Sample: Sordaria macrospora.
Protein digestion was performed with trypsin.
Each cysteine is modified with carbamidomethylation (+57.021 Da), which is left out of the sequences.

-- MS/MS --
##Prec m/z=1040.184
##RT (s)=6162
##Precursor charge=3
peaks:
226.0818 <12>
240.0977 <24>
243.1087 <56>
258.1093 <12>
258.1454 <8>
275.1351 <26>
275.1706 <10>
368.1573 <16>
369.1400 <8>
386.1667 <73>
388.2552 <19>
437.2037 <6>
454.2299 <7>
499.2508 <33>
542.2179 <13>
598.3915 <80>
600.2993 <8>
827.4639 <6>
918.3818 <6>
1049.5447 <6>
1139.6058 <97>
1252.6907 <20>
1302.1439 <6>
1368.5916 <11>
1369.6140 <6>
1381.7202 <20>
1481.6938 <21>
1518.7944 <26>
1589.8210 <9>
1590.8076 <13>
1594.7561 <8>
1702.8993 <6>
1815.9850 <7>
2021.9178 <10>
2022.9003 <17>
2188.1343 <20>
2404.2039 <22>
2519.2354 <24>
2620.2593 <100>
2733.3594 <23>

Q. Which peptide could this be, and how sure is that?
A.
* [Acetyl]-TNQITDSEWADILAHELPSQNDPILQK | high, 99%

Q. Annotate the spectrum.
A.
mz,ion
240.0977,b2-H2O
243.1087,int NQ
258.1093,b2
258.1454,y2-NH3
275.1706,y2
368.1573,b3-H2O
369.1400,b3-NH3
386.1667,b3
388.2552,y3
499.2508,b4
542.2179,int PSQND
598.3915,y5
600.2993,b5
827.4639,y7
1139.6058,y10
1252.6907,y11
1302.1439,y23-NH3++
1381.7202,y12
1518.7944,y13
1589.8210,y14
1702.8993,y15
1815.9850,y16
2188.1343,y19
2404.2039,y21
2519.2354,y22
2620.2593,y23
2733.3594,y24